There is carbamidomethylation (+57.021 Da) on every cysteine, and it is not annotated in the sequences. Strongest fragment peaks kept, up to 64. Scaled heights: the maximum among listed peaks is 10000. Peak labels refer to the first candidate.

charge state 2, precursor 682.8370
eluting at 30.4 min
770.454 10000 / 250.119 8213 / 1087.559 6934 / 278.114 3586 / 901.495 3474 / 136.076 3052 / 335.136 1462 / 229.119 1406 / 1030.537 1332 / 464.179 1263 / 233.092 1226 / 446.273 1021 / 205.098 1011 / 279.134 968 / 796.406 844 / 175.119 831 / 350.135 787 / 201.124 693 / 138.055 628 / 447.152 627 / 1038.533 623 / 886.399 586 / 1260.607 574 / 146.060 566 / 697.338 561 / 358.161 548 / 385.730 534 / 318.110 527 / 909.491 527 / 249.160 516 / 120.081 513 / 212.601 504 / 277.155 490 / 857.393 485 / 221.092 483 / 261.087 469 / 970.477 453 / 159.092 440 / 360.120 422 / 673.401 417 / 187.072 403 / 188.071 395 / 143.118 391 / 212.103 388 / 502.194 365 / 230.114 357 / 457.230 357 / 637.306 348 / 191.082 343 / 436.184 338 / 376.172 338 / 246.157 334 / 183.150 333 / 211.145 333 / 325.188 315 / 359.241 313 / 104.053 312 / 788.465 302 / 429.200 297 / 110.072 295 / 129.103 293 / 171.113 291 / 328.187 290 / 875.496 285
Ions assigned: 175.119 -> y1 | 246.157 -> y2 | 359.241 -> y3 | 446.273 -> y4 | 673.401 -> y6 | 770.454 -> y7 | 385.730 -> y7++ | 901.495 -> y8 | 1030.537 -> y9 | 1087.559 -> y10 | 278.114 -> b2 | 335.136 -> b3 | 464.179 -> b4 | 261.087 -> b2-NH3 | 318.110 -> b3-NH3 | 447.152 -> b4-NH3 | 250.119 -> a2 | 436.184 -> a4 | 187.072 -> int. GE | 201.124 -> int. IS | 212.103 -> int. PN | 221.092 -> int. YG | 325.188 -> int. PNI | 350.135 -> int. YGE | 104.053 -> immonium M | 136.076 -> immonium Y
Possible sequences:
#1 NYGEMPNISIAR (0.99)
Elemental formula: C58H93N17O19S | Precursor error: +2.9 ppm | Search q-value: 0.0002 | Taxon: Legionella pneumophila | Order not fixed by the main ion series: N1-Y2, N7-I8

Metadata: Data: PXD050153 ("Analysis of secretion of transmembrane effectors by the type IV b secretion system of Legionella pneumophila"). Source organism: Legionella pneumophila. Enzyme: trypsin. Mass spectrometer: Q Exactive. Fragmentation method: HCD.